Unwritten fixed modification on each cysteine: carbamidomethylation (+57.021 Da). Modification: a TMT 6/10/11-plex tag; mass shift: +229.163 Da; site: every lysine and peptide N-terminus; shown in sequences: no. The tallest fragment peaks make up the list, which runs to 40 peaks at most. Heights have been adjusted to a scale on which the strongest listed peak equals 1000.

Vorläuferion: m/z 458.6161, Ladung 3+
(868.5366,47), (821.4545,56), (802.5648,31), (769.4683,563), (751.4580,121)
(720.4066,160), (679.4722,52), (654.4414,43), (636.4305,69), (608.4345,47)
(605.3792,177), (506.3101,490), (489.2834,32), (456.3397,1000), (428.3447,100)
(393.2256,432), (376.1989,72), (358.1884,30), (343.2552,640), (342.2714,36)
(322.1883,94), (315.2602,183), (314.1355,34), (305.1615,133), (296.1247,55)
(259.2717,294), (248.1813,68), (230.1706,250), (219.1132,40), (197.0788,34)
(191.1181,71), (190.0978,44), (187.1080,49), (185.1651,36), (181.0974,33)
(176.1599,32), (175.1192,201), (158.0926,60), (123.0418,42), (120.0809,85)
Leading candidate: IIPTDVIAFR [about even, 50%]; or IIPTDVLAFR [about even, 50%]
Mass alone cannot separate the I and L versions.
Interpreted peaks (best match): b2 at 456.34; b1 at 343.26; b5 at 769.47; y4 at 506.31; y3 at 393.23; tag ion at 230.17; y1 at 175.12; a1 at 315.26; y5 at 605.38; y6 at 720.41; y2-NH3 at 305.16; b5-H2O at 751.46; a2 at 428.34; y2 at 322.19; imm F at 120.08; y3-NH3 at 376.20; int. AF-CO at 191.12; b4-H2O at 636.43; y1-NH3 at 158.09; y7 at 821.45; int. PTD-H2O at 296.12; b6 at 868.54; b4 at 654.44; int. AF at 219.11; int. PTD at 314.14; y4-NH3 at 489.28

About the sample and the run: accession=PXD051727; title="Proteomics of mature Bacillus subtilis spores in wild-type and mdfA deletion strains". This one is from Bacillus subtilis PY79. Conditions of this sample: strain: PY79; material: mature spores; extract: high pH reversed-phase peptide fraction; fraction: 7. Proteolytic enzyme: trypsin. Instrument = Orbitrap Fusion.